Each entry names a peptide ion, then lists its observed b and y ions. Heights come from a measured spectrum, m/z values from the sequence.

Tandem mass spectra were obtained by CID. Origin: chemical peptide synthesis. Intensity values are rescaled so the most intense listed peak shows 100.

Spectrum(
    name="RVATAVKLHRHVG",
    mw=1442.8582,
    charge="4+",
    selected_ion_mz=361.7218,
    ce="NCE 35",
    peaks=[(175.108, 6, "y(2)"), (256.177, 8, "b(2)"), (299.687, 3, "b(6)(2+)"), (303.167, 3, "y(5)(2+)"), (312.167, 3, "y(3)"), (315.863, 10, "y(8)(3+)"), (327.214, 19, "b(3)"), (339.542, 11, "y(9)(3+)"), (373.224, 13, "y(10)(3+)"), (423.756, 100, "y(7)(2+)"), (428.262, 18, "b(4)"), (429.926, 3, "y(12)(3+)"), (456.949, 5, "b(12)(3+)"), (468.268, 3, "y(4)"), (473.291, 60, "y(8)(2+)"), (499.299, 10, "b(5)"), (508.809, 66, "y(9)(2+)"), (559.333, 11, "y(10)(2+)"), (598.367, 2, "b(6)"), (605.327, 3, "y(5)"), (718.411, 3, "y(6)")]
)

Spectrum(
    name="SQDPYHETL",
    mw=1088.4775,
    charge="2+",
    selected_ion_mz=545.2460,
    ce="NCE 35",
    peaks=[(216.098, 35, "b(2)"), (233.150, 4, "y(2)"), (331.125, 42, "b(3)"), (331.661, 4, "y(5)(2+)"), (362.192, 3, "y(3)"), (429.175, 2, "b(7)(2+)"), (479.699, 63, "b(8)(2+)"), (499.251, 6, "y(4)"), (501.730, 4, "y(8)(2+)"), (591.241, 3, "b(5)"), (662.314, 3, "y(5)"), (728.300, 8, "b(6)"), (759.367, 79, "y(6)"), (857.342, 9, "b(7)"), (874.394, 100, "y(7)"), (958.390, 16, "b(8)")]
)

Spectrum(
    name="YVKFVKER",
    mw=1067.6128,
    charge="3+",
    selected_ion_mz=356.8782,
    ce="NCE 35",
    peaks=[(175.119, 12, "y(1)"), (216.632, 1, "y(3)(2+)"), (263.139, 9, "b(2)"), (266.166, 2, "y(4)(2+)"), (304.162, 14, "y(2)"), (319.189, 2, "b(5)(2+)"), (339.700, 13, "y(5)(2+)"), (383.237, 1, "b(6)(2+)"), (391.234, 2, "b(3)"), (403.748, 100, "y(6)(2+)"), (432.257, 11, "y(3)"), (447.758, 5, "b(7)(2+)"), (453.282, 58, "y(7)(2+)"), (531.325, 6, "y(4)"), (538.302, 2, "b(4)"), (637.371, 2, "b(5)"), (678.393, 13, "y(5)")]
)

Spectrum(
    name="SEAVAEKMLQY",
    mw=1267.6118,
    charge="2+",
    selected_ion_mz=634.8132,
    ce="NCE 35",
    peaks=[(182.081, 5, "y(1)"), (217.082, 12, "b(2)"), (288.119, 23, "b(3)"), (310.140, 13, "y(2)"), (341.683, 2, "y(5)(2+)"), (387.187, 16, "b(4)"), (423.224, 5, "y(3)"), (441.723, 2, "y(7)(2+)"), (458.225, 8, "b(5)"), (480.247, 8, "b(9)(2+)"), (491.257, 1, "y(8)(2+)"), (526.776, 13, "y(9)(2+)"), (544.276, 100, "b(10)(2+)"), (554.264, 7, "y(4)"), (587.267, 17, "b(6)"), (591.297, 2, "y(10)(2+)"), (682.359, 13, "y(5)"), (715.362, 5, "b(7)"), (811.402, 20, "y(6)"), (846.403, 14, "b(8)"), (882.439, 38, "y(7)"), (959.487, 45, "b(9)"), (981.507, 8, "y(8)"), (1052.544, 8, "y(9)"), (1087.545, 21, "b(10)")]
)

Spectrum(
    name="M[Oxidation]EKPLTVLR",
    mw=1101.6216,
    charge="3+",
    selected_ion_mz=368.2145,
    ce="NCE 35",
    peaks=[(175.119, 11, "y(1)"), (194.139, 21, "y(3)(2+)"), (244.663, 26, "y(4)(2+)"), (277.085, 11, "b(2)"), (288.203, 95, "y(2)"), (308.162, 26, "b(5)(2+)"), (349.732, 53, "y(6)(2+)"), (358.686, 47, "b(6)(2+)"), (387.271, 100, "y(3)"), (405.180, 21, "b(3)"), (408.220, 11, "b(7)(2+)"), (413.779, 16, "y(7)(2+)"), (478.300, 16, "y(8)(2+)"), (488.319, 68, "y(4)"), (615.317, 21, "b(5)"), (698.456, 11, "y(6)"), (716.365, 11, "b(6)")]
)

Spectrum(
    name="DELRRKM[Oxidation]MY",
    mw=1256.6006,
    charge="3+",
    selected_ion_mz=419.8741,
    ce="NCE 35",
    peaks=[(182.081, 48, "y(1)"), (245.077, 9, "b(2)"), (313.122, 17, "y(2)"), (335.685, 26, "b(5)(2+)"), (473.250, 17, "b(7)(2+)"), (507.273, 100, "y(7)(2+)"), (538.771, 87, "b(8)(2+)")]
)

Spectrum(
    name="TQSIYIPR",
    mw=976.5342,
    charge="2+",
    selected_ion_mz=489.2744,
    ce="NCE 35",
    peaks=[(175.119, 2, "y(1)"), (230.114, 45, "b(2)"), (272.172, 17, "y(2)"), (317.146, 7, "b(3)"), (385.256, 9, "y(3)"), (430.230, 8, "b(4)"), (438.751, 1, "y(7)(2+)"), (548.319, 38, "y(4)"), (593.293, 3, "b(5)"), (661.403, 16, "y(5)"), (706.377, 5, "b(6)"), (748.435, 100, "y(6)")]
)

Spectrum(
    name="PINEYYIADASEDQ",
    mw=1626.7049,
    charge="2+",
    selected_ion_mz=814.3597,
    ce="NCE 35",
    peaks=[(262.103, 8, "y(2)"), (325.187, 5, "b(3)"), (391.146, 6, "y(3)"), (454.230, 6, "b(4)"), (478.178, 24, "y(4)"), (549.215, 24, "y(5)"), (617.293, 30, "b(5)"), (664.242, 50, "y(6)"), (735.279, 100, "y(7)"), (780.356, 82, "b(6)"), (848.363, 65, "y(8)"), (893.440, 82, "b(7)"), (964.477, 61, "b(8)"), (1011.427, 39, "y(9)"), (1079.504, 30, "b(9)"), (1150.542, 33, "b(10)"), (1174.490, 5, "y(10)"), (1237.573, 8, "b(11)"), (1303.532, 3, "y(11)"), (1366.616, 11, "b(12)"), (1481.643, 12, "b(13)")]
)

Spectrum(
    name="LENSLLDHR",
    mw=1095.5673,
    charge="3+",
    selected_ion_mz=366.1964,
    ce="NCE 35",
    peaks=[(156.593, 4, "y(2)(2+)"), (175.119, 2, "y(1)"), (214.106, 2, "y(3)(2+)"), (243.134, 22, "b(2)"), (270.648, 6, "y(4)(2+)"), (312.178, 12, "y(2)"), (327.190, 5, "y(5)(2+)"), (357.177, 1, "b(3)"), (370.706, 4, "y(6)(2+)"), (427.728, 100, "y(7)(2+)"), (444.209, 6, "b(4)"), (461.735, 14, "b(8)(2+)"), (492.249, 80, "y(8)(2+)"), (540.289, 16, "y(4)"), (557.293, 6, "b(5)"), (653.373, 4, "y(5)")]
)